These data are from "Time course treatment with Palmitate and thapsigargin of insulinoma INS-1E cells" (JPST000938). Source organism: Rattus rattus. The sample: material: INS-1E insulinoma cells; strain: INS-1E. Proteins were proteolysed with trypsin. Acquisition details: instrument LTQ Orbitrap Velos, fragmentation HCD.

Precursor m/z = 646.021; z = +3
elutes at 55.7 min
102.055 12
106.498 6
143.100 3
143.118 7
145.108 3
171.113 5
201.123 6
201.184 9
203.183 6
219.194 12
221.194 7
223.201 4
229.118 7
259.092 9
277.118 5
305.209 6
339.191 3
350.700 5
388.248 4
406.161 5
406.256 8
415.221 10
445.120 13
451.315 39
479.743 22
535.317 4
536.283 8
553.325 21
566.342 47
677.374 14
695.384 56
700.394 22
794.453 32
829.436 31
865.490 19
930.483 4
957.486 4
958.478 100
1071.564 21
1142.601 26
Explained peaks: 958.478: b5, 695.384: y3, 566.342: y2, 451.315: y1, 794.453: y4, 829.436: b4, 1142.601: b7, 700.394: b3, 1071.564: b6, 553.325: b2, 865.490: y5, 677.374: y3-H2O, 102.055: immonium E, 259.092: int EE, 406.256: b1, 143.118: int AV-CO, 229.118: int VE, 201.123: int VE-CO, 305.209: tag ion, 406.161: int FEE, 277.118: int FE, 171.113: int AV, 930.483: a5, 535.317: b2-H2O, 339.191: y3-H2O++
ID: (itraq8)-TFFEELAVEDK(itraq8)
Confidence in the match: 99%
Next best: -
PTMs: an iTRAQ 8-plex tag on the N-terminus and an iTRAQ 8-plex tag on K11
Molecular formula: C75[13C]14H138N18[15N]2O27
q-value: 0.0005
Observed mass: 1935.041 Da
Order not fixed by the main ion series: none